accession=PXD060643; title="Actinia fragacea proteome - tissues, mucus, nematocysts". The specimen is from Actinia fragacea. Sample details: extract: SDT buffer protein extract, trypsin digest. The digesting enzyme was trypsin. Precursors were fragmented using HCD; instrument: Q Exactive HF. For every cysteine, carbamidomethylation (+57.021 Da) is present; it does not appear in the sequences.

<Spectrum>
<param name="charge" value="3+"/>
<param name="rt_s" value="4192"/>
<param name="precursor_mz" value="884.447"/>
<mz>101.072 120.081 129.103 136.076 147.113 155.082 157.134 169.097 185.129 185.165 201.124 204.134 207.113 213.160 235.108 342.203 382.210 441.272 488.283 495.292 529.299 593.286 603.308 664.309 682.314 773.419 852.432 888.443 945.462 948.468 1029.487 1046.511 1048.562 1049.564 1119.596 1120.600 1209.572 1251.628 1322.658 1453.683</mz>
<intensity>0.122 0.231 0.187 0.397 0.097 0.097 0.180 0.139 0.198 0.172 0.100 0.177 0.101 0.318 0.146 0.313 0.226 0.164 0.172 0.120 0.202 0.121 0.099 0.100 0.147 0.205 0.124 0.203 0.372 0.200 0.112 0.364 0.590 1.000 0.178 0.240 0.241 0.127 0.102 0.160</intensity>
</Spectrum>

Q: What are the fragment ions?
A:
147.113 y1 +K
204.134 y2 +G
488.283 y5 +GNI
603.308 y6 +D
773.419 y8 +GL
888.443 y9 +N[+0.9840]
945.462 y10 +G
1046.511 y11 +T
1209.572 y12 +Y
1322.658 y13 +L
852.432 y17++
213.160 b2 +VL
342.203 b3 +E
441.272 b4 +V
948.468 b8
129.103 y1-H2O
1029.487 y11-NH3
185.165 a2
155.082 internal-PG
382.210 internal-QPGV
495.292 internal-PGVQL
101.072 Imm-Q
136.076 Imm-Y

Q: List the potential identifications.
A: VLEVYTDQPGVQLYTGN[+0.9840]GLDGNIGK
Certainty: 0.99

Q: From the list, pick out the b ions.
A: b2, b3, b4 and b8.

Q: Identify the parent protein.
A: Aldose 1-epimerase (LOC116296960, A0A6P8I8F7, Actinia tenebrosa), residues 270 to 294.